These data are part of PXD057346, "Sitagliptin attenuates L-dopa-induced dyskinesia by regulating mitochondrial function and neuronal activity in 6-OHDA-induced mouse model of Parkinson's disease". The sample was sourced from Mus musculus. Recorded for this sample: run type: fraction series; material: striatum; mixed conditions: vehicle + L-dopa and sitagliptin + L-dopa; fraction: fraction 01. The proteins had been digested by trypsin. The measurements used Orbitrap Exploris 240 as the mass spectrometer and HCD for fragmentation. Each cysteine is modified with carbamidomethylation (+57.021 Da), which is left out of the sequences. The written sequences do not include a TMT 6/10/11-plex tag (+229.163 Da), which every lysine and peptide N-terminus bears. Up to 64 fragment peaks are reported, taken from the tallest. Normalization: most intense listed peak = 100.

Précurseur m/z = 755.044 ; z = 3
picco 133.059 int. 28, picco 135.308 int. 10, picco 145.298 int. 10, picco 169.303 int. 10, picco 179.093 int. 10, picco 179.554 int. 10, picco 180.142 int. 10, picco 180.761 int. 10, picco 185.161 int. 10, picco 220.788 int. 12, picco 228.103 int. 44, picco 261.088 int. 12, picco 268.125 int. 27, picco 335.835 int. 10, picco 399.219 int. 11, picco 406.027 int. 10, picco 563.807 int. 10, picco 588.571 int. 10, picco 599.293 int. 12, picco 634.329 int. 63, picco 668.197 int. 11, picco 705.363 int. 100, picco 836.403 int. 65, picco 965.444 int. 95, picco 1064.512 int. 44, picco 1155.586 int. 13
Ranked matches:
1. AFADAMEVIPSTLAENAGLN - 90%
Modifications: only the fixed ones; Elemental formula: C96[13C]4H160N23[15N]O33S; Theoretical neutral mass: 2262.1405 Da; Protein: T-complex protein 1 subunit delta (Cct4, P80315); Protein positions: 453-472; Taxon: Mus musculus; Measured neutral mass: 2262.110 Da
Peak annotations:
picco 133.059 int. 28 "y1", picco 135.308 int. 10 "none", picco 145.298 int. 10 "none", picco 169.303 int. 10 "none", picco 179.093 int. 10 "none", picco 179.554 int. 10 "none", picco 180.142 int. 10 "none", picco 180.761 int. 10 "none", picco 185.161 int. 10 "none", picco 220.788 int. 12 "none", picco 228.103 int. 44 "none", picco 261.088 int. 12 "internal ME", picco 268.125 int. 27 "none", picco 335.835 int. 10 "none", picco 399.219 int. 11 "internal IPST", picco 406.027 int. 10 "none", picco 563.807 int. 10 "none", picco 588.571 int. 10 "none", picco 599.293 int. 12 "internal PSTLAE", picco 634.329 int. 63 "b4", picco 668.197 int. 11 "none", picco 705.363 int. 100 "b5", picco 836.403 int. 65 "b6", picco 965.444 int. 95 "b7", picco 1064.512 int. 44 "b8", picco 1155.586 int. 13 "none"